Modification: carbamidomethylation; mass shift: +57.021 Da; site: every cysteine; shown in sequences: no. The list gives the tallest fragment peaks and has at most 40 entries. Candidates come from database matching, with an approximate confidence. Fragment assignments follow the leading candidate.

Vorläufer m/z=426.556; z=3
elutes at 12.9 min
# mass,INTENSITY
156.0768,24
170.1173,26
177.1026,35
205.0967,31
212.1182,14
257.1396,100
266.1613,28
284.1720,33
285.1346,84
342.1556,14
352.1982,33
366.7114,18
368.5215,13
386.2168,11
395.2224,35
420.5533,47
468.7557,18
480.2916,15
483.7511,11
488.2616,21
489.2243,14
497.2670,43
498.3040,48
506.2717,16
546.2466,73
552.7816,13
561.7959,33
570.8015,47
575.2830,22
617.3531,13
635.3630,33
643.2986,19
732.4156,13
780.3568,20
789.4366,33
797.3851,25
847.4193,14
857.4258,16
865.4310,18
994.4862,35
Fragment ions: y2+ 284.17; y3+ 498.30; y4+ 635.36; y5+ 732.42; y5++ 366.71; y6+ 789.44; y6++ 395.22; y7++ 468.76; y8++ 497.27; y9++ 570.80; b2+ 285.13; b3+ 342.16; b4+ 489.22; b5+ 546.25; b6+ 643.30; b7+ 780.36; b8+ 994.49; y2-H2O+ 266.16; y3-H2O+ 480.29; y4-H2O+ 617.35; a2+ 257.14; precursor-H2O+++ 420.55; int. FG-CO 177.10; int. FG 205.10; int. HK[+86.0368] 352.20; int. GPHK[+86.0368] 506.27
Candidate peptides:
1. HFGFGPHK[+86.0368]HK, high
Elemental formula: C61H84N18O13; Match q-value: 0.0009; Neutral mass: 1276.646 Da; Order taken from the database: H9-K10

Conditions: Recorded for this sample: organism: Botrytis cinerea; strain: B05.10; material: mycelium; genotype: wild type; medium: YEPD; extract: anti-lactyllysine enriched tryptic peptides. The protease here was trypsin. The mass spectrometer used was Q Exactive HF, with HCD as the fragmentation method.